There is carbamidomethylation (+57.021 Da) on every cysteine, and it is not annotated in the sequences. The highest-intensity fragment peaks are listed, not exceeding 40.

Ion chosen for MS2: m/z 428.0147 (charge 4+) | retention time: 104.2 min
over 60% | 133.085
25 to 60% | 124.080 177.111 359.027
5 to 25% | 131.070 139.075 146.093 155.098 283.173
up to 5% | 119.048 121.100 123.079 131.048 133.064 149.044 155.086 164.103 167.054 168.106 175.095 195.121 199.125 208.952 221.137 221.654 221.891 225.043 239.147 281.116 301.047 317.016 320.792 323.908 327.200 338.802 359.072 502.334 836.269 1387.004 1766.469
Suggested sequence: LNVVRITLPSLAERK
Conf.: 60%
Other candidates: none found
Fragment assignments:
ion	m/z
b(3)	327.20
b(5)-NH3^2	283.17

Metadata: Source species: Nitrospira moscoviensis. Recorded for this sample: run type: fraction series; strain: M-1; genome: NZ_CP011801.1; material: cells; medium: NOB mineral salts medium with nitrite; setting: membrane bioreactor, steady state; extract: soluble protein fraction, high pH reversed-phase fractionated; fraction: high pH fraction 8. Proteins were digested with trypsin. Instrument = Q Exactive.